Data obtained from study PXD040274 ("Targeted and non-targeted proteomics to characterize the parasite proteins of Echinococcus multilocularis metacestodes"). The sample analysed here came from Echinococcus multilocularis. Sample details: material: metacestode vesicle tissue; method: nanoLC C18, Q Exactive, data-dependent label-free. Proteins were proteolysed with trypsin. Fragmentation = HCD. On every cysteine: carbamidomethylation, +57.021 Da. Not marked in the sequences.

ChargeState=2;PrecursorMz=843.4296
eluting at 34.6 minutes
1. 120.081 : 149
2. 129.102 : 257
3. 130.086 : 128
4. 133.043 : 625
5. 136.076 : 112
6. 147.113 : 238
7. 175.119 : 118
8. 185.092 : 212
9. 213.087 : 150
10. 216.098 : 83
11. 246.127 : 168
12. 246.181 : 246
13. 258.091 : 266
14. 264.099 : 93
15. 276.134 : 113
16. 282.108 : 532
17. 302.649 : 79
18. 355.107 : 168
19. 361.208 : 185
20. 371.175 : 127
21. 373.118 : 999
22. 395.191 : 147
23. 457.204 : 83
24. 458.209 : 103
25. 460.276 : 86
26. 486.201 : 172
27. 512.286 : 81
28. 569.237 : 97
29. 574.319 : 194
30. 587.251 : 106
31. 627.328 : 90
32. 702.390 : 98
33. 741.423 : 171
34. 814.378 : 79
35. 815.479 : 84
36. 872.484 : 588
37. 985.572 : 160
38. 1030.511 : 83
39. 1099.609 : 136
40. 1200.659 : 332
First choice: DPCITNIGLQNVDVK - 0.99
Mods: only the fixed ones
Molecular formula: C71H120N20O25S
Intensity explained: 73%
Cleavages seen: 11 of 14
Precursor neutral mass: 1684.845 Da
Peak identities: 129.102 is y1-H2O, 130.086 is y1-NH3, 133.043 is C(cam) immonium, 147.113 is y1, 185.092 is a2, 213.087 is b2, 216.098 is TN internal, 246.181 is y2, 258.091 is PC internal, 355.107 is b3-H2O, 361.208 is y3, 371.175 is PCI internal, 373.118 is b3, 457.204 is QNVD internal, 458.209 is a4, 460.276 is y4, 486.201 is b4, 569.237 is b5-H2O, 574.319 is y5, 587.251 is b5, 814.378 is b7, 872.484 is y8, 985.572 is y9, 1099.609 is y10, 1200.659 is y11